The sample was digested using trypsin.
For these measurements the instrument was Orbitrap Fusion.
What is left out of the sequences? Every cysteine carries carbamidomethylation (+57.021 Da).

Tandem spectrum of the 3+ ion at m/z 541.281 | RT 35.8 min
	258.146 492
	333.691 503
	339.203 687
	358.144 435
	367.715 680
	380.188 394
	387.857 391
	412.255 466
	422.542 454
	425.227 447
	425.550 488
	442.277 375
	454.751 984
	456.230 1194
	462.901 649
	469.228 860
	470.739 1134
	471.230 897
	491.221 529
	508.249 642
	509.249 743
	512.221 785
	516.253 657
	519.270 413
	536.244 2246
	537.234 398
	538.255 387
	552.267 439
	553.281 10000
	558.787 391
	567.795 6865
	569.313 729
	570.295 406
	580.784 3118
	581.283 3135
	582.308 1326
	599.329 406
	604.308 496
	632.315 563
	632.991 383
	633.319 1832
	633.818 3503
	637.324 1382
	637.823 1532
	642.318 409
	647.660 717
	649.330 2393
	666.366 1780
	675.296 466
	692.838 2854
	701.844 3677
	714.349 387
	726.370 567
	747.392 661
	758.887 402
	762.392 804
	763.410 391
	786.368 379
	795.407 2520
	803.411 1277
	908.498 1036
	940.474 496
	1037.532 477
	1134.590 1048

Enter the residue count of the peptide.
Residue count: 15.

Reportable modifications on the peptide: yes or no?
Modifications to report: none.

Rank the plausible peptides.
GISVMPEIEIPGHSR
Certainty: near certain, 99%
Next best: none

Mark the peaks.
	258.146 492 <b3>
	333.691 503 <y6 2+>
	339.203 687 <b4-H2O>
	358.144 435 <int. MPE>
	367.715 680 <unknown>
	380.188 394 <unknown>
	387.857 391 <unknown>
	412.255 466 <unknown>
	422.542 454 <unknown>
	425.227 447 <unknown>
	425.550 488 <unknown>
	442.277 375 <unknown>
	454.751 984 <y8 2+>
	456.230 1194 <y4>
	462.901 649 <unknown>
	469.228 860 <int. PEIE>
	470.739 1134 <unknown>
	471.230 897 <int. MPEI>
	491.221 529 <unknown>
	508.249 642 <unknown>
	509.249 743 <unknown>
	512.221 785 <unknown>
	516.253 657 <unknown>
	519.270 413 <y9 2+>
	536.244 2246 <unknown>
	537.234 398 <unknown>
	538.255 387 <unknown>
	552.267 439 <unknown>
	553.281 10000 <y5>
	558.787 391 <y10-H2O 2+>
	567.795 6865 <y10 2+>
	569.313 729 <unknown>
	570.295 406 <unknown>
	580.784 3118 <unknown>
	581.283 3135 <unknown>
	582.308 1326 <unknown>
	599.329 406 <unknown>
	604.308 496 <unknown>
	632.315 563 <unknown>
	632.991 383 <unknown>
	633.319 1832 <y11 2+>
	633.818 3503 <unknown>
	637.324 1382 <unknown>
	637.823 1532 <unknown>
	642.318 409 <unknown>
	647.660 717 <unknown>
	649.330 2393 <y6-NH3>
	666.366 1780 <y6>
	675.296 466 <unknown>
	692.838 2854 <unknown>
	701.844 3677 <unknown>
	714.349 387 <b7>
	726.370 567 <y13 2+>
	747.392 661 <unknown>
	758.887 402 <unknown>
	762.392 804 <unknown>
	763.410 391 <unknown>
	786.368 379 <unknown>
	795.407 2520 <y7>
	803.411 1277 <unknown>
	908.498 1036 <y8>
	940.474 496 <unknown>
	1037.532 477 <y9>
	1134.590 1048 <y10>

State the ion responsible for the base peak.
m/z 553.281 represents y5, namely the last 5 residues (PGHSR), charge 1+.

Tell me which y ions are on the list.
y4, y5, y6, y7, y8, y9, y10, y11 and y13.

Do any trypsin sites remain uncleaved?
No missed cleavages.